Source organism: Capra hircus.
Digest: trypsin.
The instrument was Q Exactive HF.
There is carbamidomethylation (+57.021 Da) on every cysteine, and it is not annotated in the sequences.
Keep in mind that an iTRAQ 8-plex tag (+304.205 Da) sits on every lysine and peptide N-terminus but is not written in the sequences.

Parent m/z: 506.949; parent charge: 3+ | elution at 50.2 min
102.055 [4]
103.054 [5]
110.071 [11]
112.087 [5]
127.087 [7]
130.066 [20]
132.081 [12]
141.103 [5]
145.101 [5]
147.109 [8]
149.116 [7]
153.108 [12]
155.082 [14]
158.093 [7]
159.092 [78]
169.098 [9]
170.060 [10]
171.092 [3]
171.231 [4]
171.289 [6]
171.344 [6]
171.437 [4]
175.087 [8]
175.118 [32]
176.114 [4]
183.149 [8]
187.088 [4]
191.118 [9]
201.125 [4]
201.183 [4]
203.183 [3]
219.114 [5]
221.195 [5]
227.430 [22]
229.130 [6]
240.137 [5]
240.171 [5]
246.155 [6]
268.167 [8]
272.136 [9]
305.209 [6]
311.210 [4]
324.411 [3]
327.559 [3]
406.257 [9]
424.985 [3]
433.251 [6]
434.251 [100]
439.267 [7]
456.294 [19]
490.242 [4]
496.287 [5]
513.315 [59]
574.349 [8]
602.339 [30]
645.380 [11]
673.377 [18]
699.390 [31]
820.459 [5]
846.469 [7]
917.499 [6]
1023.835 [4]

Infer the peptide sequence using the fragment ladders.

The precursor has m/z 506.949 and charge 3+, which gives a neutral mass of 1517.825 Da.

The y series goes from the C-terminus, and its starting value is water plus a proton (19.018):
y1 175.118: +156.100 = R
y2 246.155: +71.037 = A
y4 456.294: +210.139 = a gap, perhaps L/I + P
y5 513.315: +57.021 = G
y6 699.390: +186.075 = W
y7 846.469: +147.079 = F
y8 917.499: +71.030 = A
Beyond the last y ion, up to the whole peptide (MH+): 601.33 = unidentified residues

Reading from the N-terminal end, the b series starts at a proton (1.007):
b1 434.251: +433.244 = E with the terminal +304.21
b3 602.339: +168.088 = a gap, perhaps A + P
b4 673.377: +71.038 = A
b5 820.459: +147.082 = F

Combined: E(168.088 Da)AFWG(210.139 Da)AR. These steps give only the mass of each gap.

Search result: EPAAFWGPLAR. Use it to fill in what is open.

The gap of 168.088 is PA, calculated 168.090.
The gap of 210.139 is PL, calculated 210.137.
The peptide's calculated mass is 1517.830 Da.

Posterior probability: 0.99
Identified fragments: immonium E = 102.06 | immonium R-NH3 = 112.09 | internal-GP-CO = 127.09 | internal-PA-CO = 141.10 | internal-GP = 155.08 | y1-NH3 = 158.09 | immonium W = 159.09 | internal-PA = 169.10 | y1 = 175.12 | internal-AF-CO = 191.12 | internal-AF = 219.11 | y2-NH3 = 229.13 | y2 = 246.16 | internal-GPL = 268.17 | cleaved tag = 305.21 | a1 = 406.26 | b1 = 434.25 | y4-NH3 = 439.27 | y4 = 456.29 | y5-NH3 = 496.29 | y5 = 513.32 | a3 = 574.35 | b3 = 602.34 | b4 = 673.38 | y6 = 699.39 | b5 = 820.46 | y7 = 846.47 | y8 = 917.50